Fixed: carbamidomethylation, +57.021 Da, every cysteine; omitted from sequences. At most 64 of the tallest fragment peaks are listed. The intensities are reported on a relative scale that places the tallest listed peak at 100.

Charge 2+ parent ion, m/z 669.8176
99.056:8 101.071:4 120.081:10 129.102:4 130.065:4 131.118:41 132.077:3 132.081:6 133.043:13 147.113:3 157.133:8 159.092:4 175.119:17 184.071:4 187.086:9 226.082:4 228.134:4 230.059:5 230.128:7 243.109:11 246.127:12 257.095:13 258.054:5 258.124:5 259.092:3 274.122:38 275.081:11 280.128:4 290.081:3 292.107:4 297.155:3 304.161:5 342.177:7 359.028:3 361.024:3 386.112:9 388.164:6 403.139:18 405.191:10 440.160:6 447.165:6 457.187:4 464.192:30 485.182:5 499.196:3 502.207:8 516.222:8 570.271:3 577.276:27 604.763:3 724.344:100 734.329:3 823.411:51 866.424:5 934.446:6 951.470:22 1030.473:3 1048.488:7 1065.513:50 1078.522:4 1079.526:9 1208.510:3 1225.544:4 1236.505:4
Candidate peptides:
#1 ICNQVFICER | almost certain
PTMs: only the fixed ones | Calculated monoisotopic mass: 1337.6220 Da | Explained intensity: 69% | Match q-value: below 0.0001 | Order not shown by the fragments: none
Fragment assignments:
99.056 8 ?
101.071 4 imm(Q)
120.081 10 imm(F)
129.102 4 ?
130.065 4 ?
131.118 41 ?
132.077 3 ?
132.081 6 ?
133.043 13 imm(C(cam))
147.113 3 ?
157.133 8 ?
159.092 4 ?
175.119 17 y1
184.071 4 ?
187.086 9 ?
226.082 4 ?
228.134 4 internal-QV
230.059 5 ?
230.128 7 ?
243.109 11 internal-NQ
246.127 12 a2
257.095 13 ?
258.054 5 ?
258.124 5 ?
259.092 3 ?
274.122 38 b2
275.081 11 internal-CN
280.128 4 ?
290.081 3 internal-CE
292.107 4 ?
297.155 3 ?
304.161 5 y2
342.177 7 internal-NQV
359.028 3 ?
361.024 3 ?
386.112 9 ?
388.164 6 b3
403.139 18 internal-CNQ
405.191 10 ?
440.160 6 ?
447.165 6 y3-NH3
457.187 4 ?
464.192 30 y3
485.182 5 ?
499.196 3 b4-NH3
502.207 8 internal-CNQV
516.222 8 b4
570.271 3 ?
577.276 27 y4
604.763 3 y9-NH3^2
724.344 100 y5
734.329 3 ?
823.411 51 y6
866.424 5 ?
934.446 6 y7-NH3
951.470 22 y7
1030.473 3 ?
1048.488 7 y8-NH3
1065.513 50 y8
1078.522 4 ?
1079.526 9 ?
1208.510 3 y9-NH3
1225.544 4 y9
1236.505 4 ?

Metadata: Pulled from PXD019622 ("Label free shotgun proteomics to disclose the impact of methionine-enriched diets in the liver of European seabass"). organism=Dicentrarchus labrax. Digestion protease: trypsin. MS/MS acquired on Q Exactive.